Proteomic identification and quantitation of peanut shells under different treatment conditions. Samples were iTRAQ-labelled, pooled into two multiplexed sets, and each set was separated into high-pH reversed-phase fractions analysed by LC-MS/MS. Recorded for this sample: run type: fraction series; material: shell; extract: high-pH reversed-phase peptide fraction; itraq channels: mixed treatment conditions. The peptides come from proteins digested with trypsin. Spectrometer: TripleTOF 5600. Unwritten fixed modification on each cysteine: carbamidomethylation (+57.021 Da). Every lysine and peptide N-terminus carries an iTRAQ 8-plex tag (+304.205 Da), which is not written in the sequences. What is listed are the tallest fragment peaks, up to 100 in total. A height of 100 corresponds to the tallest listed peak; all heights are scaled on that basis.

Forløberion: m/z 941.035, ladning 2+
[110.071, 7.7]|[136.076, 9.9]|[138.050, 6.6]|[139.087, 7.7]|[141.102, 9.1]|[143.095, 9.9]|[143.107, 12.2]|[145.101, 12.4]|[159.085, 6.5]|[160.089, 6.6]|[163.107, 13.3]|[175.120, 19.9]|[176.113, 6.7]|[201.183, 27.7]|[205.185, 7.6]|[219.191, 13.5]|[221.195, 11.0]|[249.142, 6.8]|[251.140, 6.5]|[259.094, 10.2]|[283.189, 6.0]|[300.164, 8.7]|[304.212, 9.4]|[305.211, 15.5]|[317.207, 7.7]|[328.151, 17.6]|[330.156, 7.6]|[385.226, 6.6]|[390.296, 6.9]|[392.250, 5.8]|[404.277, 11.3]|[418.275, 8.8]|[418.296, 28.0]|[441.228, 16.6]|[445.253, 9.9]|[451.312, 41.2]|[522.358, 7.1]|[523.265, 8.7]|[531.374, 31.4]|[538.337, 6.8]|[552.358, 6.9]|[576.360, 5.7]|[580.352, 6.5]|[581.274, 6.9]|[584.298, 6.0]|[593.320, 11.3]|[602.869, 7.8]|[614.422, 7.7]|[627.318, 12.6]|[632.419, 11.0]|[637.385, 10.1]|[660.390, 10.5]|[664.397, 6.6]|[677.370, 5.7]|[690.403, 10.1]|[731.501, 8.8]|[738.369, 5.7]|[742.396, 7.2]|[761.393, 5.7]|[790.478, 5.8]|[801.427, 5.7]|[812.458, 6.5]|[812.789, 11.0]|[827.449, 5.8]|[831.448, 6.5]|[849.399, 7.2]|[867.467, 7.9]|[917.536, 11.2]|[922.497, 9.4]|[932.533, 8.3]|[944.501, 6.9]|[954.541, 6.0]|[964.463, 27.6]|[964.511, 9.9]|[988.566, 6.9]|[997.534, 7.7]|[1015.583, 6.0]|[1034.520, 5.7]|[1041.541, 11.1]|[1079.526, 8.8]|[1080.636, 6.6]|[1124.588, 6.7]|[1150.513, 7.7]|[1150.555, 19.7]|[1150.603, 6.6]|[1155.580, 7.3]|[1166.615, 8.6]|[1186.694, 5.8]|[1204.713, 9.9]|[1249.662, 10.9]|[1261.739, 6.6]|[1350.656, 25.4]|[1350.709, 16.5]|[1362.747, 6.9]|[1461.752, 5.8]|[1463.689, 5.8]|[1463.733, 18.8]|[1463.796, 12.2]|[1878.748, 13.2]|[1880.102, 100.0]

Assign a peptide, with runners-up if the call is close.
LLTVADYNLEAAQR
Confidence: secure
Could also be: nothing close

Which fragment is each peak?
y1 = 175.12, y4 = 445.25, y7 = 801.43, y9 = 1079.53, y10 = 1150.56, y12 = 1350.66, y13 = 1463.73, b1 = 418.30, b2 = 531.37, b3 = 632.42, b4 = 731.50, b7 = 1080.64, b3-H2O = 614.42, a1 = 390.30, immonium Y = 136.08, cleaved tag = 305.21

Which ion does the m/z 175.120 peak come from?
The m/z 175.120 peak is y1, meaning the last residue (R), charge 1+.